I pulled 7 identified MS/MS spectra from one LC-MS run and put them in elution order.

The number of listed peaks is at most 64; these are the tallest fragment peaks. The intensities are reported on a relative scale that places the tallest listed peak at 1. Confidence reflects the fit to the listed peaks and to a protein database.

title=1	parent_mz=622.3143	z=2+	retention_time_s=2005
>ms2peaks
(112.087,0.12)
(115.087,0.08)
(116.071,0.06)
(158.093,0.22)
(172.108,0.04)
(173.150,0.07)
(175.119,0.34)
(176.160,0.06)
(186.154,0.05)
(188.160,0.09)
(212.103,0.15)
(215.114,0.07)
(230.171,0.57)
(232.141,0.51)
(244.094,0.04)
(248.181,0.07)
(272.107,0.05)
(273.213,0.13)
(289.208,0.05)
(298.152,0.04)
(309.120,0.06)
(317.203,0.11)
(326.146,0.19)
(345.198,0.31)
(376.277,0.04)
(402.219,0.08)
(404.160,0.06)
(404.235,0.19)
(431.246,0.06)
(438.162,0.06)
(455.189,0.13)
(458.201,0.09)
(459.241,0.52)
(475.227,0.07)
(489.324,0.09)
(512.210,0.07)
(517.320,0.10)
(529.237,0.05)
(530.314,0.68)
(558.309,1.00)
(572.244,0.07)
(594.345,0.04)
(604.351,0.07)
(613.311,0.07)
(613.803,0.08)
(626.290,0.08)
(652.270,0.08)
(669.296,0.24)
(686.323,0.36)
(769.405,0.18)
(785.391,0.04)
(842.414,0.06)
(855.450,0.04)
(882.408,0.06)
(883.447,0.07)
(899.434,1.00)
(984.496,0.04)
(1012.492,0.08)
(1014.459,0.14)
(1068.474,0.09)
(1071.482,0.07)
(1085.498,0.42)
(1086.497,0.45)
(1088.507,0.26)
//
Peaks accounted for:
* 175.119 = y(1) +R
* 232.141 = y(2) +G
* 475.227 = y(4) +NE
* 686.323 = y(6) +PN
* 785.391 = y(7) +V
* 842.414 = y(8) +G
* 899.434 = y(9) +G
* 345.198 = b(1) +[TMT6plex]-D
* 402.219 = b(2) +G
* 459.241 = b(3) +G
* 558.309 = b(4) +V
* 769.405 = b(6) +PN
* 883.447 = b(7) +N
* 1012.492 = b(8) +E
* 158.093 = y(1)-17
* 215.114 = y(2)-17
* 458.201 = y(4)-17
* 572.244 = y(5)-17
* 669.296 = y(6)-17
* 882.408 = y(9)-17
* 317.203 = a(1)
* 431.246 = a(3)
* 530.314 = a(4)
* 855.450 = a(7)
* 984.496 = a(8)
* 613.311 = precursor-18^2
* 613.803 = precursor-17^2
* 212.103 = PN internal
* 244.094 = NE internal
* 326.146 = PNN internal
* 455.189 = PNNE internal
* 512.210 = PNNEG internal
* 112.087 = immonium R-17
* 230.171 = cleaved tag
Leading candidate: [TMT6plex]-DGGVPNNEGR (confidence 99%)
Modifications: a TMT 6/10/11-plex tag on the N-terminus | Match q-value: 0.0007 | Organism: Saccharomyces cerevisiae

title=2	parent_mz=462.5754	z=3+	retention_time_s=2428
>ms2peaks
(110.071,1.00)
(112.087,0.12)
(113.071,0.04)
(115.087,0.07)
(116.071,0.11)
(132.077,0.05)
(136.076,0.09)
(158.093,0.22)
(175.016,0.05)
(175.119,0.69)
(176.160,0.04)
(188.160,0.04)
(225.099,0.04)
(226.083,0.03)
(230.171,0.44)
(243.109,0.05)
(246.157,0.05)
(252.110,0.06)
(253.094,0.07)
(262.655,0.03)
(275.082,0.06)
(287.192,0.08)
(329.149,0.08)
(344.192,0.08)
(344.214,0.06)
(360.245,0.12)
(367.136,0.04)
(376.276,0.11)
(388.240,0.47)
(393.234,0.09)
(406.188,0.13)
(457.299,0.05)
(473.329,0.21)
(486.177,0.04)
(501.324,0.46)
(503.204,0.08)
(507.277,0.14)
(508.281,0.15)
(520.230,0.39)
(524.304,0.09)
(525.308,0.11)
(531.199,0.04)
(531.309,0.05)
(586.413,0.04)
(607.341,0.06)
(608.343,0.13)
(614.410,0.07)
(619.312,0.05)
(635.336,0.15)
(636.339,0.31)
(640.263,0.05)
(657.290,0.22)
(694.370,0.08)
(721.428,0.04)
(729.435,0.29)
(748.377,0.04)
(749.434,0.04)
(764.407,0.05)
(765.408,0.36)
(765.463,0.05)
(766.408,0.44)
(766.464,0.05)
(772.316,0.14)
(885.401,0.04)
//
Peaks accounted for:
* 175.119 = y(1) +R
* 246.157 = y(2) +A
* 406.188 = y(3) +C[Carbamidomethyl]
* 520.230 = y(4) +N
* 657.290 = y(5) +H
* 329.149 = y(5)^2
* 772.316 = y(6) +D
* 885.401 = y(7) +I
* 287.192 = b(1) +[TMT6plex]-G
* 388.240 = b(2) +T
* 501.324 = b(3) +L
* 614.410 = b(4) +I
* 729.435 = b(5) +D
* 158.093 = y(1)-17
* 503.204 = y(4)-17
* 640.263 = y(5)-17
* 360.245 = a(2)
* 473.329 = a(3)
* 586.413 = a(4)
* 225.099 = DH-28 internal
* 252.110 = HN internal
* 253.094 = DH internal
* 275.082 = NC[Carbamidomethyl] internal
* 367.136 = DHN internal
* 110.071 = immonium H
* 112.087 = immonium R-17
* 230.171 = cleaved tag
Leading candidate: [TMT6plex]-GTLIDHNC[Carbamidomethyl]AR (confidence 99%)
Modifications: a TMT 6/10/11-plex tag on the N-terminus and carbamidomethylation on C8 | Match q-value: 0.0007 | Organism: Saccharomyces cerevisiae

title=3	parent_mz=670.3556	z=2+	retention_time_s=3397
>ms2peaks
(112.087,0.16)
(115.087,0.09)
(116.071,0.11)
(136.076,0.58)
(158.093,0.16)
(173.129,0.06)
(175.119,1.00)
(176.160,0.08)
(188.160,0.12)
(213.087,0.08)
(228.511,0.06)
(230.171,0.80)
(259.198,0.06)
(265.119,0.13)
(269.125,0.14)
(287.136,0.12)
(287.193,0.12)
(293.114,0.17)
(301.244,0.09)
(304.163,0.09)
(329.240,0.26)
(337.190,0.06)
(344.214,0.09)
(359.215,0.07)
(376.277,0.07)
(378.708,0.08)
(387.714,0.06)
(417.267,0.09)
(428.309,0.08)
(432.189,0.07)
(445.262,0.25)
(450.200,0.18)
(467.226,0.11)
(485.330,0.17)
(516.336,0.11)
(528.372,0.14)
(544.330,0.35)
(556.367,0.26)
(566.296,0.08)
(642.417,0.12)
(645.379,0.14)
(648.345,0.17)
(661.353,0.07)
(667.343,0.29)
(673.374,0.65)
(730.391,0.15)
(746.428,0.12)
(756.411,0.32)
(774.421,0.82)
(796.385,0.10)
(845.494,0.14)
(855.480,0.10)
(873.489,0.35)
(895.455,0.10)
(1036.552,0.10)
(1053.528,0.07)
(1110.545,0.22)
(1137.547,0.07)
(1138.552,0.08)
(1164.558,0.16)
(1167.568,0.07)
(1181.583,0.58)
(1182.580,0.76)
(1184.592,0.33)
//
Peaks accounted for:
* 175.119 = y(1) +R
* 304.163 = y(2) +E
* 467.226 = y(3) +Y
* 566.296 = y(4) +V
* 667.343 = y(5) +T
* 796.385 = y(6) +E
* 895.455 = y(7) +V
* 1053.528 = y(9) +GT
* 287.193 = b(1) +[TMT6plex]-G
* 344.214 = b(2) +G
* 445.262 = b(3) +T
* 544.330 = b(4) +V
* 673.374 = b(5) +E
* 774.421 = b(6) +T
* 873.489 = b(7) +V
* 1036.552 = b(8) +Y
* 158.093 = y(1)-17
* 287.136 = y(2)-17
* 450.200 = y(3)-17
* 756.411 = b(6)-18
* 855.480 = b(7)-18
* 259.198 = a(1)
* 417.267 = a(3)
* 516.336 = a(4)
* 645.379 = a(5)
* 746.428 = a(6)
* 845.494 = a(7)
* 661.353 = precursor-18^2
* 265.119 = YE-28 internal
* 293.114 = YE internal
* 112.087 = immonium R-17
* 136.076 = immonium Y
* 230.171 = cleaved tag
Leading candidate: [TMT6plex]-GGTVETVYER (confidence 99%)
Modifications: a TMT 6/10/11-plex tag on the N-terminus | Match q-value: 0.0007 | Organism: Saccharomyces cerevisiae

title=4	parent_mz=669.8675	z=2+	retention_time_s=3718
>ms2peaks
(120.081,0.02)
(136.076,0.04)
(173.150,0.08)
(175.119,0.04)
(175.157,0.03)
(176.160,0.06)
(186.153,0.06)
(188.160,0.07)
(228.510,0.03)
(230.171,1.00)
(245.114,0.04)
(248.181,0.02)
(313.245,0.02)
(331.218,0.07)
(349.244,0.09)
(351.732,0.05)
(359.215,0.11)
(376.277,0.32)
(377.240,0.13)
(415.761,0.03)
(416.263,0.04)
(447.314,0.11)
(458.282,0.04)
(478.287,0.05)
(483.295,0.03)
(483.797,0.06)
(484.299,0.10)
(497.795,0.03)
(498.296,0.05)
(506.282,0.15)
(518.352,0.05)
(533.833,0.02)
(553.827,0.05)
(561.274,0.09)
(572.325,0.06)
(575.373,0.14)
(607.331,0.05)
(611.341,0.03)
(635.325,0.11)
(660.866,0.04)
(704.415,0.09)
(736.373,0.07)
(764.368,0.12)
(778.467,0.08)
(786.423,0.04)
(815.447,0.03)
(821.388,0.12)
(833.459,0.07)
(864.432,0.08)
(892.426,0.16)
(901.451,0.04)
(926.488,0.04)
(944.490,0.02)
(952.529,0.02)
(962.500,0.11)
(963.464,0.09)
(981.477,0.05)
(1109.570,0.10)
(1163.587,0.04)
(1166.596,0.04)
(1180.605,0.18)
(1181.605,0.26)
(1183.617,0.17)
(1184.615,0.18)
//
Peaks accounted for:
* 376.277 = y(1) +K[TMT6plex]
* 447.314 = y(2) +A
* 518.352 = y(3) +A
* 575.373 = y(4) +G
* 704.415 = y(5) +E
* 833.459 = y(6) +E
* 962.500 = y(7) +E
* 377.240 = b(1) +[TMT6plex]-F
* 506.282 = b(2) +E
* 635.325 = b(3) +E
* 764.368 = b(4) +E
* 821.388 = b(5) +G
* 892.426 = b(6) +A
* 963.464 = b(7) +A
* 815.447 = y(6)-18
* 944.490 = y(7)-18
* 349.244 = a(1)
* 478.287 = a(2)
* 607.331 = a(3)
* 736.373 = a(4)
* 864.432 = a(6)
* 660.866 = precursor-18^2
* 120.081 = immonium F
* 230.171 = cleaved tag
Leading candidate: [TMT6plex]-FEEEGAAK[TMT6plex] (confidence 99%)
Modifications: a TMT 6/10/11-plex tag on the N-terminus and a TMT 6/10/11-plex tag on K8 | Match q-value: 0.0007 | Organism: Saccharomyces cerevisiae

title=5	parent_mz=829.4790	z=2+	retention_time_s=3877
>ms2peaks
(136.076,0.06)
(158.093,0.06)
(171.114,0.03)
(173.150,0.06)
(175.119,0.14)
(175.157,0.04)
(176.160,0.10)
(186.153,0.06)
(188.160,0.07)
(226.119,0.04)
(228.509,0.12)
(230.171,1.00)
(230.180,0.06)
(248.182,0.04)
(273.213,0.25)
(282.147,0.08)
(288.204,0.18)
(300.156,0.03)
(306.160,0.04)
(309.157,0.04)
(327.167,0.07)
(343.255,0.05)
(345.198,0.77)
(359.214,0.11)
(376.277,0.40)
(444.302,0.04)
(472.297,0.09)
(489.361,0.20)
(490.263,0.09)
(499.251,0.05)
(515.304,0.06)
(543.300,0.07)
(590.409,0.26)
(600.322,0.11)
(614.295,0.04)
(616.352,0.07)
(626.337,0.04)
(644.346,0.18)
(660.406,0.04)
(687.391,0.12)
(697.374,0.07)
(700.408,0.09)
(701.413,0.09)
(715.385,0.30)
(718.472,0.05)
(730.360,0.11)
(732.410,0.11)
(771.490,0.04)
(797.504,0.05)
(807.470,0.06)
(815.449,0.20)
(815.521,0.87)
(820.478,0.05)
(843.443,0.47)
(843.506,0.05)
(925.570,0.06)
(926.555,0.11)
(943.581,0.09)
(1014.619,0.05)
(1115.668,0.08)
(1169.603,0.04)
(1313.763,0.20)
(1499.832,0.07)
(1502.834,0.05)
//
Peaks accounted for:
* 376.277 = y(1) +K[TMT6plex]
* 489.361 = y(2) +L
* 590.409 = y(3) +T
* 718.472 = y(4) +Q
* 815.521 = y(5) +P
* 943.581 = y(6) +Q
* 472.297 = y(6)^2
* 1014.619 = y(7) +A
* 1115.668 = y(8) +T
* 1313.763 = y(10) +PT
* 345.198 = b(1) +[TMT6plex]-D
* 543.300 = b(3) +PT
* 644.346 = b(4) +T
* 715.385 = b(5) +A
* 843.443 = b(6) +Q
* 1169.603 = b(9) +PQT
* 797.504 = y(5)-18
* 925.570 = y(6)-18
* 926.555 = y(6)-17
* 626.337 = b(4)-18
* 697.374 = b(5)-18
* 515.304 = a(3)
* 616.352 = a(4)
* 687.391 = a(5)
* 815.449 = a(6)
* 820.478 = precursor-18^2
* 226.119 = QP internal
* 282.147 = PTT-18 internal
* 300.156 = PTT internal
* 309.157 = PQT-18 internal
* 327.167 = PQT internal
* 499.251 = PTTAQ internal
* 230.171 = cleaved tag
Leading candidate: [TMT6plex]-DPTTAQPQTLK[TMT6plex] (confidence 99%)
Modifications: a TMT 6/10/11-plex tag on the N-terminus and a TMT 6/10/11-plex tag on K11 | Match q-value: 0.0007 | Organism: Saccharomyces cerevisiae

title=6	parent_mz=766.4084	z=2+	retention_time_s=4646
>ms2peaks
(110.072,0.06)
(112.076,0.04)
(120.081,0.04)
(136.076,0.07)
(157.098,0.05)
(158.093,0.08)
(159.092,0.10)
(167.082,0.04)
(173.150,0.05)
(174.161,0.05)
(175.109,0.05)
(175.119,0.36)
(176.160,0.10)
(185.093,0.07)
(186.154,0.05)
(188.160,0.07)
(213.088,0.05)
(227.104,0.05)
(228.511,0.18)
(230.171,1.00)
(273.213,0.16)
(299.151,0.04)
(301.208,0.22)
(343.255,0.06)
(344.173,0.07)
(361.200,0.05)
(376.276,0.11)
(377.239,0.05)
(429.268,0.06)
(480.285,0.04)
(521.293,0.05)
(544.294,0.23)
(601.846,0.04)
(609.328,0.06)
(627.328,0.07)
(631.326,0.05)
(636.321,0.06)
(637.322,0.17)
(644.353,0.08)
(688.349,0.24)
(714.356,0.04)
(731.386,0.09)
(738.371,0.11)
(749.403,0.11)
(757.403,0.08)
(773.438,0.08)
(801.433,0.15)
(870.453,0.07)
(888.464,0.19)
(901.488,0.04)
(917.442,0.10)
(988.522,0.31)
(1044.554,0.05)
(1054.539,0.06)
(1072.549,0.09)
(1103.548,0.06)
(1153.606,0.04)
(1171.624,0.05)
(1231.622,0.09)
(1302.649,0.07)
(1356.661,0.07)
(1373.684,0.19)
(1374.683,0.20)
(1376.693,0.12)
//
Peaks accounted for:
* 175.119 = y(1) +R
* 361.200 = y(2) +W
* 644.353 = y(5) +PSV
* 731.386 = y(6) +S
* 901.488 = y(8) +GI
* 988.522 = y(9) +S
* 1103.548 = y(10) +D
* 301.208 = b(1) +[TMT6plex]-A
* 429.268 = b(2) +Q
* 544.294 = b(3) +D
* 631.326 = b(4) +S
* 688.349 = b(5) +G
* 801.433 = b(6) +I
* 888.464 = b(7) +S
* 1072.549 = b(9) +PS
* 1171.624 = b(10) +V
* 158.093 = y(1)-17
* 344.173 = y(2)-17
* 627.328 = y(5)-17
* 714.356 = y(6)-17
* 870.453 = b(7)-18
* 1054.539 = b(9)-18
* 1153.606 = b(10)-18
* 273.213 = a(1)
* 773.438 = a(6)
* 1044.554 = a(9)
* 757.403 = precursor-18^2
* 157.098 = SP-28 internal
* 167.082 = SP-18 internal
* 185.093 = SP internal
* 159.092 = immonium W
* 230.171 = cleaved tag
Leading candidate: [TMT6plex]-AQDSGISPSVWR (confidence 99%)
Modifications: a TMT 6/10/11-plex tag on the N-terminus | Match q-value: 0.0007 | Organism: Saccharomyces cerevisiae

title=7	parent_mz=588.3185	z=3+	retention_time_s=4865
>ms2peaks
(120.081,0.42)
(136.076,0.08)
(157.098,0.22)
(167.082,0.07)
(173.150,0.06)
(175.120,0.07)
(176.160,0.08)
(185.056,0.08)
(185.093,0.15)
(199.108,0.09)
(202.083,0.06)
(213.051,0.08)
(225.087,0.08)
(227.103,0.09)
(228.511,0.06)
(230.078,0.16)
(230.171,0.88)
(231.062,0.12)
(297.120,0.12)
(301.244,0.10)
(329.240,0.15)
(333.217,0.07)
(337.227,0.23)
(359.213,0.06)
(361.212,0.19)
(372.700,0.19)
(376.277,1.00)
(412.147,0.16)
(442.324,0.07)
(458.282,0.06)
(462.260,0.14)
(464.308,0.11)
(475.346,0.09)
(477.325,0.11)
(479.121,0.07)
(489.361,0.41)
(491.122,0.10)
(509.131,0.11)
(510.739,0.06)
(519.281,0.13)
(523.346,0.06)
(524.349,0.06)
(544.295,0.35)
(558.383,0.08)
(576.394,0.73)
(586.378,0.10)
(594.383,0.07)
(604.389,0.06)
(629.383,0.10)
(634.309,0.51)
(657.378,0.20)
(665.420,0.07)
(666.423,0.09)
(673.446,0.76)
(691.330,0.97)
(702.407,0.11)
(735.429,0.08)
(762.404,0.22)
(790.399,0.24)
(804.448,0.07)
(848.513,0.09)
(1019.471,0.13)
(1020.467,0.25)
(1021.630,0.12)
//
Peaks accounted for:
* 376.277 = y(1) +K[TMT6plex]
* 489.361 = y(2) +L
* 576.394 = y(3) +S
* 673.446 = y(4) +P
* 337.227 = y(4)^2
* 361.212 = b(1) +[TMT6plex]-M
* 462.260 = b(2) +T
* 519.281 = b(3) +G
* 634.309 = b(4) +D
* 691.330 = b(5) +G
* 790.399 = b(6) +V
* 1019.471 = b(8) +ND
* 558.383 = y(3)-18
* 333.217 = a(1)
* 762.404 = a(6)
* 157.098 = GV internal
* 167.082 = PS-18 internal
* 185.093 = PS internal
* 202.083 = ND-28 internal
* 230.078 = ND internal
* 230.171 = cleaved tag
Leading candidate: [TMT6plex]-MTGDGVNDAPSLK[TMT6plex] (confidence 99%)
Modifications: a TMT 6/10/11-plex tag on the N-terminus and a TMT 6/10/11-plex tag on K13 | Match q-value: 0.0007

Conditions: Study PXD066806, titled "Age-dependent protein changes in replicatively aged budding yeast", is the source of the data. The sample was prepared from Saccharomyces cerevisiae. Recorded for this sample: strain: BY4743 (diploid); material: isolated nuclei. Proteins were digested with trypsin. What were the spectra measured on? Q Exactive.